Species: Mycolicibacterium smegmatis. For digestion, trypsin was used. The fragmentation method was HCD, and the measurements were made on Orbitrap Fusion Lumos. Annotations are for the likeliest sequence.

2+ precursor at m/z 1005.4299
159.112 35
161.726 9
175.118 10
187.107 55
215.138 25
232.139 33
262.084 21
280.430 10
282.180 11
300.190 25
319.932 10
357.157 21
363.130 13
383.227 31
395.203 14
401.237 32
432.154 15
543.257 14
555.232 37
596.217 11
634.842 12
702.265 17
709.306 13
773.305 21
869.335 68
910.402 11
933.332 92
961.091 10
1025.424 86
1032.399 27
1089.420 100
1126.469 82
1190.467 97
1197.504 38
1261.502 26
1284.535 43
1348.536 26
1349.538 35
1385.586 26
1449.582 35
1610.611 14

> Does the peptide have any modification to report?
Yes. The peptide carries the following: carbamidomethylation on C5, carbamidomethylation on C12, oxidation on M14 and carbamidomethylation on C15.

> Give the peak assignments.
175.118 [y1 +R]; 232.139 [y2 +G]; 395.203 [y3 +Y]; 555.232 [y4 +C[Carbamidomethyl]]; 702.265 [y5 +M[Oxidation]]; 773.305 [y6 +A]; 933.332 [y7 +C[Carbamidomethyl]]; 1032.399 [y8 +V]; 1089.420 [y9 +G]; 1190.467 [y10 +T]; 1261.502 [y11 +A]; 1348.536 [y12 +S]; 1449.582 [y13 +T]; 187.107 [b2 +SV]; 300.190 [b3 +L]; 401.237 [b4 +T]; 709.306 [y6-CH4SO]; 869.335 [y7-CH4SO]; 1025.424 [y9-CH4SO]; 1126.469 [y10-CH4SO]; 1197.504 [y11-CH4SO]; 1284.535 [y12-CH4SO]; 1385.586 [y13-CH4SO]; 282.180 [b3-H2O]; 383.227 [b4-H2O]; 543.257 [b5-H2O]; 159.112 [a2]; 215.138 [LT internal]; 262.084 [TC[Carbamidomethyl] internal]; 363.130 [TC[Carbamidomethyl]T internal]; 1349.538 [y12 M+1]

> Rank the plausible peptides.
SVLTC[Carbamidomethyl]TSATGVC[Carbamidomethyl]AM[Oxidation]C[Carbamidomethyl]YGR [almost certain, 99%]

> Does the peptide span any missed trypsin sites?
None.

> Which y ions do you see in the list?
y1, y2, y3, y4, y5, y6, y7, y8, y9, y10, y11, y12 and y13.